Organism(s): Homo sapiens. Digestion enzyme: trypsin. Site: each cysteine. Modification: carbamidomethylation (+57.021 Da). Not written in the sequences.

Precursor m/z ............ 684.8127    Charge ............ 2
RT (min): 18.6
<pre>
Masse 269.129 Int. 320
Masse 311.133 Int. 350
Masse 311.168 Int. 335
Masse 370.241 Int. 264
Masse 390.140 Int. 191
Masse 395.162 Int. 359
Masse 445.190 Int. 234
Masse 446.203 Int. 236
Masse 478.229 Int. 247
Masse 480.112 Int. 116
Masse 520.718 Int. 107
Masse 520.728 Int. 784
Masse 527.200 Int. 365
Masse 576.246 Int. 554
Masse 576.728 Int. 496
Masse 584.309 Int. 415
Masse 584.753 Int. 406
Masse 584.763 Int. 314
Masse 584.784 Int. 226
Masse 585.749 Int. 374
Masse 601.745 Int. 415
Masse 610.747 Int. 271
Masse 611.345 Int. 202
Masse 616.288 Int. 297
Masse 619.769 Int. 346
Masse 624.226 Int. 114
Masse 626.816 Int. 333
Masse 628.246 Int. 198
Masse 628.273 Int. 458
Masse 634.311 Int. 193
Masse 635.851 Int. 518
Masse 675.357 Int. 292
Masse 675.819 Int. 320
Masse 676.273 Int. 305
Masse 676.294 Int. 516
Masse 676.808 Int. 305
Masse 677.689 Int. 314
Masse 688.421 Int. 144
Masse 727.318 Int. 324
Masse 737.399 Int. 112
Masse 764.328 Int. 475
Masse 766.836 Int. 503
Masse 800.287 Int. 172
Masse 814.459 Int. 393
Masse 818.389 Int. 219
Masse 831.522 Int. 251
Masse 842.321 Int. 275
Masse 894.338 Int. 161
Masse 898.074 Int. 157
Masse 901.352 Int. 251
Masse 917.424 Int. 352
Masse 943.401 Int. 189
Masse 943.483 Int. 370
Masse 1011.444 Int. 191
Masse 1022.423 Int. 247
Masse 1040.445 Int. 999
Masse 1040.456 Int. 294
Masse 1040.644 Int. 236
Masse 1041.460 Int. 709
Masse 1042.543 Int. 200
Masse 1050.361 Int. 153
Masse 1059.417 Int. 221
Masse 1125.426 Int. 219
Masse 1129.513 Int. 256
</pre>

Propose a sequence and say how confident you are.
LSQPSEVTHY(ph)K
Certainty: secure, 99%

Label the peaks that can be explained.
390.140  y2
527.200  y3
628.246  y4
727.318  y5
943.401  y7
1040.445  y8
520.728  y8++
584.753  y9++
628.273  y10++
1022.423  y8-H2O
576.246  y9-NH3++
619.769  y10-NH3++
311.168  b3-H2O
675.819  parent-H2O++
676.294  parent-NH3++

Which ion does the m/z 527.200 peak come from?
m/z 527.200 represents y3, namely the last 3 residues (HYK), charge 1+.

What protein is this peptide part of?
Zinc finger and BTB domain-containing protein 8A (ZBTB8A, Q96BR9), residues 215 to 225.